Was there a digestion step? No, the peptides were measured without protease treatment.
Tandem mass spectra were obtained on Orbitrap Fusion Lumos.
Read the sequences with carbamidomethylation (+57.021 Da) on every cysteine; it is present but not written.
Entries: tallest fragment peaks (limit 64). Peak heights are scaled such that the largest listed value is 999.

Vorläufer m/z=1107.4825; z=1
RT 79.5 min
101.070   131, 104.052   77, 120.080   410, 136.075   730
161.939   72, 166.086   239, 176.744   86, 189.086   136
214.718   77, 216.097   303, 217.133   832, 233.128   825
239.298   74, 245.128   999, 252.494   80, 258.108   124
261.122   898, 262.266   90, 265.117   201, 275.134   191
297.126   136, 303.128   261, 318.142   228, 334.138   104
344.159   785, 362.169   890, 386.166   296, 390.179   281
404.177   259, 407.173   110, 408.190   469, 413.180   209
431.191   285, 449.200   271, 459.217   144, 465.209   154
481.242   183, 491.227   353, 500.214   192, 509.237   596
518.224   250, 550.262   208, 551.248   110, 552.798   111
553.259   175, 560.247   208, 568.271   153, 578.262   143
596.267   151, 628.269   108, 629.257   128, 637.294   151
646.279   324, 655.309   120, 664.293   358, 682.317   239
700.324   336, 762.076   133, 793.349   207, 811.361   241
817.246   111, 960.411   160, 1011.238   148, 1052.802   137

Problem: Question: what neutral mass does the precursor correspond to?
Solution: Subtract 1.00728 from the m/z and multiply the result by 1: 1106.475 Da.

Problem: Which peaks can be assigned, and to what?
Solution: y1+ 166.09 | y2+ 297.13 | y8+ 960.41 | b2+ 245.13 | b3+ 408.19 | b4+ 509.24 | b5+ 596.27 | b7+ 811.36 | y3-H2O+ 407.17 | b4-H2O+ 491.23 | b5-H2O+ 578.26 | b7-H2O+ 793.35 | a2+ 217.13 | a4+ 481.24 | a5+ 568.27 | internal-SSQ 303.13 | internal-PYT-H2O 344.16 | internal-PYT 362.17 | internal-TSSQ 404.18 | internal-PYTS 449.20 | internal-PYTSSQ 664.29 | Q immonium 101.07 | M immonium 104.05 | F immonium 120.08 | Y immonium 136.08

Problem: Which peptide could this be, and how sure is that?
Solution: FPYTSSQMF [0.99]

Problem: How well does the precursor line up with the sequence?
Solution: The calculated m/z comes out at 1107.4816, for an error of +0.8 ppm.

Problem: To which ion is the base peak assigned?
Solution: m/z 245.128 is identified as b2+, representing the first 2 residues (FP), charge 1+.

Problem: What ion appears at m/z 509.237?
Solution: m/z 509.237 is assigned as b4+, that is, the first 4 residues (FPYT), charge 1+.